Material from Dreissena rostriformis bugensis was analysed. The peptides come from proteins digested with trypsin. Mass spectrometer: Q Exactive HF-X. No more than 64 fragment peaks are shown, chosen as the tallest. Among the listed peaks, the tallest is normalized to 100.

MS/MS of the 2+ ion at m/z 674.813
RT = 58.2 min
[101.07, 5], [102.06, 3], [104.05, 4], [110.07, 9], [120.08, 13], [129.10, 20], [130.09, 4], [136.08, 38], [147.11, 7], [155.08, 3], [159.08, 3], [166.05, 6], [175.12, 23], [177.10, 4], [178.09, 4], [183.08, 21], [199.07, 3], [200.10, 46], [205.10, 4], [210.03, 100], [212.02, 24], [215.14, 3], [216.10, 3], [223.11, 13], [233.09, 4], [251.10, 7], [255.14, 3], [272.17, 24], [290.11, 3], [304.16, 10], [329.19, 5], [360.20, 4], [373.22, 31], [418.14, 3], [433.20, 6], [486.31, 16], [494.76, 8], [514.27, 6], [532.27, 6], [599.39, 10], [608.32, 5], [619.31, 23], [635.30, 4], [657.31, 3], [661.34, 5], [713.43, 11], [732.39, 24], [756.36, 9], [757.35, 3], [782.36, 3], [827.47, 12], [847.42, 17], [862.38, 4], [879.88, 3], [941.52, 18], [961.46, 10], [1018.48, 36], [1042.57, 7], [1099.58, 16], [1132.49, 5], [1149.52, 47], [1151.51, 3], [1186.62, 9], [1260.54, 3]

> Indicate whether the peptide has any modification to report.
No, none.

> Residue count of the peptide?
A total of 12 residues.

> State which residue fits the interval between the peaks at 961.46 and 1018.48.
Observed difference: 57.02. Matching residue: glycine (G). Residue mass: 57.02.

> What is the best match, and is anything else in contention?
AQMGNDLSVEER
Certainty: confident, 99%

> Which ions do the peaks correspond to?
y(1) 175.12 | y(2) 304.16 | y(3) 433.20 | y(4) 532.27 | y(5) 619.31 | y(6) 732.39 | y(7) 847.42 | y(8) 961.46 | y(9) 1018.48 | y(10) 1149.52 | b(2) 200.10 | y(4)-H2O 514.27 | y(10)-NH3 1132.49 | y(11)-NH3 1260.54 | b(2)-NH3 183.08 | int. MGND 418.14 | Q immonium 101.07 | E immonium 102.06 | M immonium 104.05

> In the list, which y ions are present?
y1, y2, y3, y4, y5, y6, y7, y8, y9 and y10.

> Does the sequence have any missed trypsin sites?
Count: 0.